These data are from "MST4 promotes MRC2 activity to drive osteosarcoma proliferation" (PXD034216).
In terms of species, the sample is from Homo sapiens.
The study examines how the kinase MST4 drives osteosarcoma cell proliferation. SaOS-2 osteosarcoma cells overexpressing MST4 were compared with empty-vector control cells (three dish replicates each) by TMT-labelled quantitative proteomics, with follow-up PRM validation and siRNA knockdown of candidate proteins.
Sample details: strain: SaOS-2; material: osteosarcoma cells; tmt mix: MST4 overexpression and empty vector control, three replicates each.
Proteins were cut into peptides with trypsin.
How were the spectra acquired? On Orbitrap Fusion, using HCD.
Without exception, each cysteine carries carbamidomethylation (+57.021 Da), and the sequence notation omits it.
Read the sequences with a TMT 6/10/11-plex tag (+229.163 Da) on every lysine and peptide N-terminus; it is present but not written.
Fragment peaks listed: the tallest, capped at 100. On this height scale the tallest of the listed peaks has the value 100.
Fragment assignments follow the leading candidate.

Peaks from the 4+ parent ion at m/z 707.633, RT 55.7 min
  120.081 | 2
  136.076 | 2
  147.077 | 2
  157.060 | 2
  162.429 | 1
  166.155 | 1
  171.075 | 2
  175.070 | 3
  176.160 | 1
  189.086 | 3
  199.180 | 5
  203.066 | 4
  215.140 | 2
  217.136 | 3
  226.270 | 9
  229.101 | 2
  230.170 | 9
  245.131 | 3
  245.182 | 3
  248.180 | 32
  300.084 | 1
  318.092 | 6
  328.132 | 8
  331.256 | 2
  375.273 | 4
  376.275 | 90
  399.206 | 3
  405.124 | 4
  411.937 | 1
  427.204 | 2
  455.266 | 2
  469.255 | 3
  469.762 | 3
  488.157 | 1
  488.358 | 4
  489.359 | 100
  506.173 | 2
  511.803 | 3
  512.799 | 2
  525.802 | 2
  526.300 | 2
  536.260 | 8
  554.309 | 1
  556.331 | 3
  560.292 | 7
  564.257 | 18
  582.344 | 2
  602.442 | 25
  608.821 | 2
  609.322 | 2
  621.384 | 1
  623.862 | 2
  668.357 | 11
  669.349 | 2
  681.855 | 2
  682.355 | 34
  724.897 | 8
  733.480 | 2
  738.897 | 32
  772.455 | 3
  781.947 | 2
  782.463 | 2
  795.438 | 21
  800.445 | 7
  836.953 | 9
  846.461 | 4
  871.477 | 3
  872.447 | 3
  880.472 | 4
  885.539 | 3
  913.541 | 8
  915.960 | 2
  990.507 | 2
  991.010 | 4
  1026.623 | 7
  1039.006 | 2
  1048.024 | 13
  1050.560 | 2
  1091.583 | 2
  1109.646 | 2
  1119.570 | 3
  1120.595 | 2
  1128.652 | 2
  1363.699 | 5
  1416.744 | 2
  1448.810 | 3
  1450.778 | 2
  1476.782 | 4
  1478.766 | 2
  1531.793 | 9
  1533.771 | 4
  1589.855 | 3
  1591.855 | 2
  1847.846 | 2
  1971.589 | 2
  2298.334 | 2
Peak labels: y1 +K = 376.275; y2 +I = 489.359; y2++ = 245.182; y3 +L = 602.442; y4 +M = 733.480; y7 +SDD = 1050.560; b8 = 1119.570; b8++ = 560.292; b9++ +P = 608.821; b10 +F = 1363.699; b10++ = 682.355; b11 +I = 1476.782; b11++ = 738.897; b12 +L = 1589.855; b12++ = 795.438; b16++ = 990.507; b17++ +D = 1048.024; y13-NH3++ = 846.461; b13-H2O++ = 836.953; b14-H2O++ = 880.472; b17-H2O++ = 1039.006; a8 = 1091.583; SS-CO internal = 147.077; SS-H2O internal = 157.060; TS-H2O internal = 171.075; SS internal = 175.070; TS internal = 189.086; SD internal = 203.066; LT internal = 215.140; ML-CO internal = 217.136; ML internal = 245.131; SDD-H2O internal = 300.084; SDD internal = 318.092; SSDD internal = 405.124; Imm-F = 120.081; tag ion = 230.170; b9++ isotope = 609.322; b16++ isotope = 991.010
Proposed sequence: CIAVHPTQ[-17.0265]PFILTSSDDMLIK, 65%
Precursor neutral mass: 2826.503 Da